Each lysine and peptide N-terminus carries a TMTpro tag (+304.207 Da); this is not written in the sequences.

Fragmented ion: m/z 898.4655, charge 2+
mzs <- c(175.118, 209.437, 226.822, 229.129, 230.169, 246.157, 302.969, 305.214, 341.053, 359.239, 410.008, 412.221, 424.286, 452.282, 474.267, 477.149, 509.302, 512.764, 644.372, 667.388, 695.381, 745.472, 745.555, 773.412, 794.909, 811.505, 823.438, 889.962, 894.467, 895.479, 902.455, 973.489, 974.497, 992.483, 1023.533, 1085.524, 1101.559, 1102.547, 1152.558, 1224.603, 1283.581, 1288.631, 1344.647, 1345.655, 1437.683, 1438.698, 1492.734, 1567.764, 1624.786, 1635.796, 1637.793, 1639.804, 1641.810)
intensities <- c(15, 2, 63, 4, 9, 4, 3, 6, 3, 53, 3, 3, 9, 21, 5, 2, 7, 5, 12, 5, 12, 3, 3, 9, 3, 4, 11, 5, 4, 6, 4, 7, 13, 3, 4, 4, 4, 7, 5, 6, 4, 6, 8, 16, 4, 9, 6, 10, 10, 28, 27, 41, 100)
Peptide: FGWQAEEAVDIAR
P(correct): 99%
Modifications: only the fixed ones
Cleavages seen: 11 of 12
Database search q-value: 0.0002
Stretches of unproven order: A8-V9
Annotated peaks:
359.239  y3
452.282  b1
175.118  y1
695.381  b3
644.372  y6
823.438  b4
773.412  y7
424.286  a1
1344.647  y12
509.302  b2
973.489  y9
305.214  cleaved tag
889.962  precursor-17^2+
474.267  y4
1152.558  b7
667.388  a3
1101.559  y10
229.129  y2-17
902.455  y8
1437.683  b10
894.467  b5
246.157  y2

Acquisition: Enzyme used for proteolysis: trypsin. Mass spectrometer: Orbitrap Fusion Lumos.